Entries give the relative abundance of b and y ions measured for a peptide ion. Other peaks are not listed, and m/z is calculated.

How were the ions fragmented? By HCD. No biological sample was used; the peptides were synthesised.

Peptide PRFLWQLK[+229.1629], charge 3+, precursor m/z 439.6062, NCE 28
245.184	60 [y2++];
254.161	60 [b2];
257.660	20 [b4++];
309.213	10 [y3++];
350.700	340 [b5++];
376.276	910 [y1];
401.230	110 [b3];
414.729	260 [b6++];
471.271	10 [b7++];
489.360	1000 [y2];
514.314	500 [b4];
532.329	10 [y6++];
610.379	10 [y7++];
617.418	200 [y3];
700.393	300 [b5];
828.452	160 [b6]

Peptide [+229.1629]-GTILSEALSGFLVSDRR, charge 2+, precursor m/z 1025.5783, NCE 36
175.119	1000 [y1];
287.192	110 [b1];
331.220	610 [y2];
388.239	250 [b2];
501.323	280 [b3];
614.407	340 [b4];
701.440	140 [b5];
775.420	60 [y14++];
830.482	290 [b6];
901.519	300 [b7];
938.523	370 [b16++];
1014.603	230 [b8];
1101.635	130 [b9];
1158.657	60 [b10];
1220.675	80 [y11];
1305.725	130 [b11];
1517.878	90 [b13];
1549.833	60 [y14];
1719.937	160 [b15];
1876.038	100 [b16]

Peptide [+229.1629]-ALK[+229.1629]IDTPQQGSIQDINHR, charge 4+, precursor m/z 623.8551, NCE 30
175.119	80 [y1];
270.156	20 [y4++];
301.207	20 [b1];
312.178	40 [y2];
327.670	20 [y5++];
386.278	70 [b3++];
391.699	50 [y6++];
426.221	100 [y3];
442.820	60 [b4++];
448.241	40 [y7++];
491.757	30 [y8++];
500.334	560 [b5++];
520.268	40 [y9++];
539.305	160 [y4];
550.858	1000 [b6++];
599.384	20 [b7++];
654.332	270 [y5];
663.413	520 [b8++];
696.853	10 [y12++];
727.443	130 [b9++];
755.953	150 [b10++];
773.434	10 [b17+++];
782.390	480 [y6];
799.469	220 [b11++];
856.011	30 [b12++];
895.474	130 [y7];
977.554	30 [b14++];
982.506	110 [y8];
999.660	40 [b5];
1039.528	230 [y9];
1100.708	30 [b6];
1167.587	80 [y10]

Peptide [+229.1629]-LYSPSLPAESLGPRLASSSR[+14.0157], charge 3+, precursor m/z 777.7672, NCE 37
189.135	600 [y1];
276.167	50 [y2];
343.254	1000 [b1];
363.199	40 [y3];
444.257	70 [y8++];
450.231	70 [y4];
472.767	90 [y9++];
506.318	530 [b2];
521.268	130 [y5];
529.309	60 [y10++];
572.825	680 [y11++];
593.350	540 [b3];
634.352	150 [y6];
637.347	10 [y12++];
672.865	20 [y13++];
721.392	290 [y14++];
777.434	530 [b5];
821.450	70 [y16++];
849.475	20 [b14++];
869.976	550 [y17++];
887.506	20 [y8];
890.518	470 [b6];
913.492	340 [y18++];
944.527	20 [y9];
995.024	510 [y19++];
1028.568	20 [b18++];
1057.611	20 [y10];
1058.608	100 [b8];
1072.083	80 [b19++];
1144.643	20 [y11];
1187.651	70 [b9];
1273.686	10 [y12];
1274.683	30 [b10];
1387.767	20 [b11];
1441.776	30 [y14]

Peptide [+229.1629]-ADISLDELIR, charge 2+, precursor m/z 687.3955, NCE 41
175.119	1000 [y1];
288.203	110 [y2];
301.207	210 [b1];
401.287	340 [y3];
416.234	1000 [b2];
529.318	300 [b3];
530.330	1000 [y4];
616.350	460 [b4];
645.357	80 [y5];
729.434	150 [b5];
758.441	50 [y6];
844.461	830 [b6];
845.473	460 [y7];
958.557	420 [y8];
973.504	540 [b7];
1073.584	100 [y9];
1086.588	110 [b8]

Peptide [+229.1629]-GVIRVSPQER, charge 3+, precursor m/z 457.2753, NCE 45
175.119	1000 [y1];
265.140	60 [y4++];
287.192	330 [b1];
304.162	70 [y2];
328.226	230 [b4++];
377.760	60 [b5++];
386.260	830 [b2];
421.276	240 [b6++];
432.220	100 [y3];
492.783	20 [y8++];
499.344	260 [b3];
529.273	330 [y4];
533.832	30 [b8++];
616.305	260 [y5];
715.373	200 [y6]

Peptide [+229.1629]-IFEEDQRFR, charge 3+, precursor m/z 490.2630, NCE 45
175.119	670 [y1];
239.648	60 [y3++];
303.677	880 [y4++];
322.187	790 [y2];
343.254	1000 [b1];
361.191	50 [y5++];
425.712	50 [y6++];
478.288	20 [y3];
490.323	560 [b2];
563.767	70 [y8++];
574.301	20 [b7++];
606.347	60 [y4];
619.365	340 [b3];
748.408	70 [b4];
850.417	10 [y6];
863.435	110 [b5];
991.493	10 [b6];
1126.528	10 [y8]

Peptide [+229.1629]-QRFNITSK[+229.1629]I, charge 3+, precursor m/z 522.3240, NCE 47
120.081	1000 [imm. F];
132.102	53 [y1];
257.669	368 [b2++];
331.203	53 [b3++];
358.229	645 [b1];
388.224	474 [b4++];
444.766	39 [b5++];
489.360	342 [y2];
495.290	132 [b6++];
514.330	92 [b2];
576.392	750 [y3];
661.398	105 [b3];
677.440	724 [y4];
775.441	237 [b4];
790.524	92 [y5];
888.525	53 [b5];
904.567	66 [y6];
1051.635	79 [y7];
1076.605	132 [b7]